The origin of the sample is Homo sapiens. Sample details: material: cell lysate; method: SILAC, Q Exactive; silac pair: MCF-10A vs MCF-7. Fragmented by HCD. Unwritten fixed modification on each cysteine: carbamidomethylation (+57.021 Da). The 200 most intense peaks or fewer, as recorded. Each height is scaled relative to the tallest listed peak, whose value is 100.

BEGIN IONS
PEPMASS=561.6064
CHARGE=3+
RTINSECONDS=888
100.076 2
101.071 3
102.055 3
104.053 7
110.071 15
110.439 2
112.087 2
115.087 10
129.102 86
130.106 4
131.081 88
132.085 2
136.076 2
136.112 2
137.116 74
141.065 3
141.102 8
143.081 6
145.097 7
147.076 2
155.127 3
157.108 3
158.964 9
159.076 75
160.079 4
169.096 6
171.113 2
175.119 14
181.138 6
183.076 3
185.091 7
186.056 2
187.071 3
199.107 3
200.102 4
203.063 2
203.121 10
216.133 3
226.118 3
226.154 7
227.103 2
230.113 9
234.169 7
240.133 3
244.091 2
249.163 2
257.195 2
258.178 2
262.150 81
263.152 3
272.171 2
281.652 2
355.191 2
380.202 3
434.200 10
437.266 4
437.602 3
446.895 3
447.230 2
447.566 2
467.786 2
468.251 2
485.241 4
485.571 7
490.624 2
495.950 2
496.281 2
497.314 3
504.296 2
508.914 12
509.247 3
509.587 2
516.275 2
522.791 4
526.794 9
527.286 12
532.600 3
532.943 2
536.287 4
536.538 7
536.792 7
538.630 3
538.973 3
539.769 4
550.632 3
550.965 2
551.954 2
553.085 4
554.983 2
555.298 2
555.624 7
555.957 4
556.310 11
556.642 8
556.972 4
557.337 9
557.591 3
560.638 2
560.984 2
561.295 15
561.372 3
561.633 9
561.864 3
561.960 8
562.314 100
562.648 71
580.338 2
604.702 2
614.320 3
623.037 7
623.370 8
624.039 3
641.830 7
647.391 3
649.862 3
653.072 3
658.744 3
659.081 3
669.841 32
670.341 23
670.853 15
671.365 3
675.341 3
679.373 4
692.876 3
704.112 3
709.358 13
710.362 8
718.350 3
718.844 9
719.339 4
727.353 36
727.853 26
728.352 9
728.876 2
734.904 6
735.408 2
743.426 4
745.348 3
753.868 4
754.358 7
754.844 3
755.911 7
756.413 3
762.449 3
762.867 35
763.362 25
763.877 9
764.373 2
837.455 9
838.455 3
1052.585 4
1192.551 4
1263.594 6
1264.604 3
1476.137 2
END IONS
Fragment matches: 112.087 [immonium R-NH3] | 115.087 [internal-AA-CO] | 131.081 [a2] | 132.085 [a2 M+1] | 141.065 [b2-H2O] | 143.081 [internal-AA] | 157.108 [y1-H2O] | 159.076 [b2] | 160.079 [b2 M+1] | 175.119 [y1] | 187.071 [internal-AN[+0.9840]] | 216.133 [internal-SK] | 230.113 [b3] | 244.091 [internal-AN[+0.9840]G] | 257.195 [internal-KK] | 262.150 [y2] | 263.152 [y2 M+1] | 281.652 [y5^2+] | 434.200 [y4] | 485.241 [y13^3+] | 485.571 [y13^3+ M+1] | 508.914 [y14^3+] | 509.247 [y14^3+ M+1] | 526.794 [y9^2+] | 532.600 [y15^3+] | 669.841 [y12^2+] | 670.341 [y12^2+ M+1] | 709.358 [y6] | 710.362 [y6 M+1] | 718.350 [y13-H2O^2+] | 718.844 [y13-NH3^2+] | 719.339 [y13-NH3^2+ M+1] | 727.353 [y13^2+] | 727.853 [y13^2+ M+1] | 728.352 [y13^2+ M+2] | 753.868 [y14-H2O^2+] | 754.358 [y14-NH3^2+] | 754.844 [b15^2+] | 762.867 [y14^2+] | 763.362 [y14^2+ M+1] | 837.455 [y7] | 838.455 [y7 M+1] | 1052.585 [y9]
Potential peptides: {"SAAN[+0.9840]GNDSKKFKGDSR": 0.98}
Mods: deamidation on N4; Precursor mass error: -2.7 ppm; Explained intensity: 44%; Bond coverage: 11 of 15; Protein: Polypyrimidine tract-binding protein 1 (PTBP1, P26599); Position in protein: 37-52; Organism: Homo sapiens; Neutral mass: 1681.797 Da; Order taken from the database: G5-D7, S8-K9, G13-D14